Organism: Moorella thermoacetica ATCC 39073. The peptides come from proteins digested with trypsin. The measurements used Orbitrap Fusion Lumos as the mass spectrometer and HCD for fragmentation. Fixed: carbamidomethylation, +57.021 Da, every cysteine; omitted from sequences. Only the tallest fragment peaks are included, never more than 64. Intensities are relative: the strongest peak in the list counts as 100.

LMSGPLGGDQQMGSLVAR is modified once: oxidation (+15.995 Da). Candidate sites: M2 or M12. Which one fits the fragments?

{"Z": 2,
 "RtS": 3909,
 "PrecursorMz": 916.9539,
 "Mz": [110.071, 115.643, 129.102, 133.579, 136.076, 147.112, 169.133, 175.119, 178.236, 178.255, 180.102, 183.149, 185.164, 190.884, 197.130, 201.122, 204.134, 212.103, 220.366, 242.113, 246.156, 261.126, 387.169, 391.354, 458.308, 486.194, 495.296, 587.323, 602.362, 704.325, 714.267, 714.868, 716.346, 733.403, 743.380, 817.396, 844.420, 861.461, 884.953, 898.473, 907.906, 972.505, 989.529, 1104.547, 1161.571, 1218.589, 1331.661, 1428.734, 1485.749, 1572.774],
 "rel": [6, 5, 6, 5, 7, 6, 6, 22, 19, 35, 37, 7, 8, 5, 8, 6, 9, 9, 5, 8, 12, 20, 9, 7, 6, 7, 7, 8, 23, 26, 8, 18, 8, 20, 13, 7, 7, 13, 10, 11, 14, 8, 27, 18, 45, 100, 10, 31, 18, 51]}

M2 bears the modification, and the peptide is LM[Oxidation]SGPLGGDQQMGSLVAR. When tested against y11 at 1161.571, y12 at 1218.589 and y16 at 1572.774, the placement at M2 holds and the placement at M12 does not.

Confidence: 0.99
Interpreted peaks: y1 at 175.119; b2-CH4SO at 197.130; int(SL) at 201.122; int(SGP) at 242.113; y2 at 246.156; b2 at 261.126; b4-H2O at 387.169; y4 at 458.308; y6 at 602.362; y14++ at 714.868; y7 at 733.403; y15++ at 743.380; y8 at 861.461; precursor-CH4SO++ at 884.953; y9 at 989.529; y10 at 1104.547; y11 at 1161.571; y12 at 1218.589; y14 at 1428.734; y15 at 1485.749; y16 at 1572.774